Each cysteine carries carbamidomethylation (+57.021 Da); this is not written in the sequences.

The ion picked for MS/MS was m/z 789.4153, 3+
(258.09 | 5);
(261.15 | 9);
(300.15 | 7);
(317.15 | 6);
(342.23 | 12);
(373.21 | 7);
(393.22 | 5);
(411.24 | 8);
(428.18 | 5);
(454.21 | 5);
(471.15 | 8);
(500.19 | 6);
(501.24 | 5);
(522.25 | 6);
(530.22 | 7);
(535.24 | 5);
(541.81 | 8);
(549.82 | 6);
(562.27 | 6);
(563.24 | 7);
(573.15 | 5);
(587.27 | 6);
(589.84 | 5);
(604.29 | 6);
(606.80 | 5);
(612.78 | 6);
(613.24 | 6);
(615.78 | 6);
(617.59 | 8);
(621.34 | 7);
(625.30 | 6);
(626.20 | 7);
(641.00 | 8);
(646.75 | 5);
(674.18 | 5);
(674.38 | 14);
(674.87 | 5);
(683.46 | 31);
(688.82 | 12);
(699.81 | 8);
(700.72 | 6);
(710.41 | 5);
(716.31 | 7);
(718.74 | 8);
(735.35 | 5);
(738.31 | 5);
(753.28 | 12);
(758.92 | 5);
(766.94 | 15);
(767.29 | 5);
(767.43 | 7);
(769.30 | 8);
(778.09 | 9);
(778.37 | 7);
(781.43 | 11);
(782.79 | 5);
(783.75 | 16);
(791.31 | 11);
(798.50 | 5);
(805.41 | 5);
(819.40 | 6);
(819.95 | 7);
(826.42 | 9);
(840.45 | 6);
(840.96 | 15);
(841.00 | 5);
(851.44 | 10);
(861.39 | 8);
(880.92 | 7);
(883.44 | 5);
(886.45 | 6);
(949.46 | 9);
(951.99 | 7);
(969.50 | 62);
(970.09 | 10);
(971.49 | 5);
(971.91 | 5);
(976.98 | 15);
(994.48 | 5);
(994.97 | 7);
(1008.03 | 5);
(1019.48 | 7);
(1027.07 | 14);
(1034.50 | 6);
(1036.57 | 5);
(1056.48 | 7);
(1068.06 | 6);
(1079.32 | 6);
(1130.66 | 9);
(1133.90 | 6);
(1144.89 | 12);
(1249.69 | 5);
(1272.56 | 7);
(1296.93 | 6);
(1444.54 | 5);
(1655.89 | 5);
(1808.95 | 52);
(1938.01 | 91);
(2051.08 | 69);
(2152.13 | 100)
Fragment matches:
y6++	342.23
y12++	674.38
y6+	683.46
y14++	766.94
precursor-NH3+++	783.75
y15++	840.45
y17++	969.50
b9+	1019.48
y19-NH3++	1068.06
y16+	1808.95
y17+	1938.01
y18+	2051.08
y19+	2152.13
Match: DVTIEEFNAVAHELDPIVAKR
Assignment confidence: fairly high
Molecular formula: C105H168N28O34 | Calculated mass: 2365.2278 Da | Precursor error: -1.6 ppm | Protein match: Galactokinase (galK, P0A6T4) | Protein positions: 244-264 | Taxon: Escherichia coli | Order not fixed by the main ion series: D1-V2, N8-A9, V10-D15, P16-R21

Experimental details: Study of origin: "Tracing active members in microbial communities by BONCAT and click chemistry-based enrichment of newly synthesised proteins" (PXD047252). Species in the dataset: Saccharomyces cerevisiae and Escherichia coli str. K-12 substr. W3110. Ball-mill lysis, acetone or methanol/chloroform protein extraction, click-chemistry biotin tagging, enrichment on amino acid-blocked streptavidin beads with DTT elution, FASP tryptic digestion; nanoLC timsTOF Pro in PASEF mode. Protein digestion was performed with trypsin. The data come from Bruker Daltonics timsTOF series.